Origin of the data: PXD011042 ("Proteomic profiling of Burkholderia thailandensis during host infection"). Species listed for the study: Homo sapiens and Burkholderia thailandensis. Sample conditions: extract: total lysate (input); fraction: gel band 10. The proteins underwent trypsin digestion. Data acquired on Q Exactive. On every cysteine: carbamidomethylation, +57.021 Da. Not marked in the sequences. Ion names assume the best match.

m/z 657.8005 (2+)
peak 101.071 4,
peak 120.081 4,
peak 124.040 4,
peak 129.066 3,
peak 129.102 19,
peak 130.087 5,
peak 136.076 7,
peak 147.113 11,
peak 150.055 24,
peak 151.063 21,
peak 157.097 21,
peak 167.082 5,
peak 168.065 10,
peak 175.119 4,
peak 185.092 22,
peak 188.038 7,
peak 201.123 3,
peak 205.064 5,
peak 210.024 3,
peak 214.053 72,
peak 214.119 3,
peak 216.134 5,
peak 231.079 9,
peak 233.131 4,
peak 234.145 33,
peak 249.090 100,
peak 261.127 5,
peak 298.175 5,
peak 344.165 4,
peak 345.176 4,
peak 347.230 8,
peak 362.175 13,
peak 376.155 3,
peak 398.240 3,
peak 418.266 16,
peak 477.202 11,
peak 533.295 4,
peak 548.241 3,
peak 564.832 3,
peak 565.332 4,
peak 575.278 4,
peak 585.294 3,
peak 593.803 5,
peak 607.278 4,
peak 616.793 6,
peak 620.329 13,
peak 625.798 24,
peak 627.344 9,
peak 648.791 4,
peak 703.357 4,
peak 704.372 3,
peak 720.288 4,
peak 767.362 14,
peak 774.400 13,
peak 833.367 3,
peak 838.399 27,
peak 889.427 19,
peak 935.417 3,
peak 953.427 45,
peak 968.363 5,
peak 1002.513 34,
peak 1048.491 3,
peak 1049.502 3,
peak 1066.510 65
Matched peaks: b2 249.090 | y10 1066.510 | y9 953.427 | y10-CH4SO 1002.513 | y2 234.145 | y8 838.399 | p-CH4SO²⁺ 625.798 | b2-CH4SO 185.092 | y1-H2O 129.102 | y9-CH4SO 889.427 | y4 418.266 | y7 767.362 | y6 620.329 | y8-CH4SO 774.400 | b3 362.175 | y1 147.113 | b4 477.202 | b2-H2O 231.079 | y3 347.230 | b9 968.363 | b3-CH4SO 298.175 | y1-NH3 130.087 | internal M[Oxidation]L 261.127 | y2-H2O 216.134 | y5 533.295 | p-H2O²⁺ 648.791 | b3-H2O 344.165 | internal M[Oxidation]L-CO 233.131 | y11-CH4SO²⁺ 575.278 | y11²⁺ 607.278 | internal LS 201.123 | internal M[Oxidation]LD 376.155 | b5 548.241 | y10-H2O iso1 1049.502 | y9-H2O 935.417 | y10-H2O 1048.491
Leading candidate: TM[Oxidation]LDAM[Oxidation]SDALSK
Posterior probability: 99%
Other contenders: nothing close
Elemental formula: C52H91N13O22S2; Precursor error: +1.6 ppm; Explained intensity: 69%; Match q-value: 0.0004; From protein: Integration host factor subunit beta (ihfB, Q2SY23); Taxon: Burkholderia thailandensis